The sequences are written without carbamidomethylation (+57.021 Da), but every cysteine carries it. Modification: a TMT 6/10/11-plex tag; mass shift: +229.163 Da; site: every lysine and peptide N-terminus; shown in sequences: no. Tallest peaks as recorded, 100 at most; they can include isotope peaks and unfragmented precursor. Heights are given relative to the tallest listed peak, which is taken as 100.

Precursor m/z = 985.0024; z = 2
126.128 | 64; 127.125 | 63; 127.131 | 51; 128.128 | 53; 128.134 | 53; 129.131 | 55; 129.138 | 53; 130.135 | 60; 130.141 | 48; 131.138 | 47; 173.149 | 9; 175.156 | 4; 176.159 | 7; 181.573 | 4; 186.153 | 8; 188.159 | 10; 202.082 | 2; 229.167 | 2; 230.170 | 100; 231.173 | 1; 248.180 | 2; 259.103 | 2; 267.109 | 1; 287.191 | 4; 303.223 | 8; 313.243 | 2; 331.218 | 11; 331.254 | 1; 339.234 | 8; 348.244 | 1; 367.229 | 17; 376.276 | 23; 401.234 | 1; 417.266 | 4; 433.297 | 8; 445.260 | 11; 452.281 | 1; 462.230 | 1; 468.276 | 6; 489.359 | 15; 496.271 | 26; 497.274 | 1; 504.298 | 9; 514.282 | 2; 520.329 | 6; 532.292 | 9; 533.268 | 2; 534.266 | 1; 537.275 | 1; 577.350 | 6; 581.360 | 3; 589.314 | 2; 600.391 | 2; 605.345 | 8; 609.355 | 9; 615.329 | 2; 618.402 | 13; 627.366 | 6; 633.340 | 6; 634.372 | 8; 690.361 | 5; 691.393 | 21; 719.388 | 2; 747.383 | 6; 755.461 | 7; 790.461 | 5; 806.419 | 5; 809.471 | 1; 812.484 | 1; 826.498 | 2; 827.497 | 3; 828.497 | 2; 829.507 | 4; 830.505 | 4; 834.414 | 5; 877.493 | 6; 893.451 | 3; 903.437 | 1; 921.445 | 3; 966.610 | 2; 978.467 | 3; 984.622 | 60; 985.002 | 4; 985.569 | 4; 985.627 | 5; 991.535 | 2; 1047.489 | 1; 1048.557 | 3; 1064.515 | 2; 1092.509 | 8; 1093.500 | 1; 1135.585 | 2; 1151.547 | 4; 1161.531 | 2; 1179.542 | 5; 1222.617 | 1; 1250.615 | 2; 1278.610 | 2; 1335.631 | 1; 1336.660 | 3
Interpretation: TNSTGGSSGNSVGGGSGK
Confidence in the match: 99%
Alternative assignments: -
Modified residues: only the fixed ones
Calculated monoisotopic mass: 1967.9914 Da
Explained intensity: 79%
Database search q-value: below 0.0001
Order taken from the database: none
Fragment assignments: {"126.13": "reporter", "127.13": "reporter", "127.13": "reporter", "128.13": "reporter", "128.13": "reporter", "129.13": "reporter", "129.14": "reporter", "130.14": "reporter", "130.14": "reporter", "131.14": "reporter", "202.08": "internal-NS", "230.17": "tag ion", "231.17": "tag ion iso1", "259.10": "internal-SGN", "303.22": "a1", "331.22": "b1", "376.28": "y1", "417.27": "a2", "433.30": "y2", "445.26": "b2", "496.27": "y9++", "504.30": "a3", "514.28": "b3-H2O", "520.33": "y3", "532.29": "b3", "577.35": "y4", "605.35": "a4", "615.33": "b4-H2O", "633.34": "b4", "634.37": "y5", "690.36": "b5", "691.39": "y6", "719.39": "a6", "747.38": "b6", "790.46": "y7", "806.42": "a7", "834.41": "b7", "877.49": "y8", "893.45": "a8", "903.44": "b8-H2O", "921.45": "b8", "978.47": "b9", "985.00": "p++", "991.54": "y9", "1048.56": "y10", "1064.52": "a10", "1092.51": "b10", "1135.59": "y11", "1151.55": "a11", "1161.53": "b11-H2O", "1179.54": "b11", "1222.62": "y12", "1250.62": "a12", "1278.61": "b12", "1335.63": "b13", "1336.66": "y14"}

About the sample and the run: The sample was prepared from Mus musculus. Sample details: strain: C57BL/6J background; material: hippocampus; time: postnatal day 20; extract: total proteome (phospho-enrichment flow-through), high-pH reversed-phase fraction; tmt mix: 5 control and 5 Ndr1/2 double knockout hippocampi; fraction: high-pH fraction 4. Protein cleavage by trypsin. The measurements used Orbitrap Eclipse as the mass spectrometer and HCD for fragmentation.